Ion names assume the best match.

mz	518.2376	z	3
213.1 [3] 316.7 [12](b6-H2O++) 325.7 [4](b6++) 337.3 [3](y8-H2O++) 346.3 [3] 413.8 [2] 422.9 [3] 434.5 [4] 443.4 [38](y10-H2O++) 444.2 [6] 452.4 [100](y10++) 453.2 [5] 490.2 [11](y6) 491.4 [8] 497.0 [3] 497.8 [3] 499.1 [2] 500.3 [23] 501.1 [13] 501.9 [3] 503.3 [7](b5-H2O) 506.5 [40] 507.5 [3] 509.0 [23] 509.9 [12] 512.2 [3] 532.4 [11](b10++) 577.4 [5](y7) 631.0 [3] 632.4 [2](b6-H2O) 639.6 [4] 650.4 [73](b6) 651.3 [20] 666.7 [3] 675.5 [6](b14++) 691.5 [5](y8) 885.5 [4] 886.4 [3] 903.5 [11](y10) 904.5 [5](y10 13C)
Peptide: HNAPTEPDNSGSAAGK (near certain)
Theoretical neutral mass: 1551.6914 Da
Share of listed intensity explained: 60%
Bond coverage: 5 of 15
Observed mass: 1551.691 Da
Residues the ladder does not order: H1-E6, P7-D8, G11-A14, G15-K16

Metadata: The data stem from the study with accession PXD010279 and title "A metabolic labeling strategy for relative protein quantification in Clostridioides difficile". This sample is of Clostridioides difficile 630 origin. Cytosolic protein from sonicated cells, 14N sample mixed 1:1 with 15N heavy standard, SDS-PAGE with 10 gel slices, in-gel trypsin digestion, iRT peptides; nanoLC C18 80 min gradient, LTQ Orbitrap Velos Pro, top-20 DDA. Digest: trypsin. The peptide ions were fragmented by CID; the mass spectrometer was LTQ Orbitrap Velos. Low-resolution MS/MS; allow 0.5 m/z on fragment masses.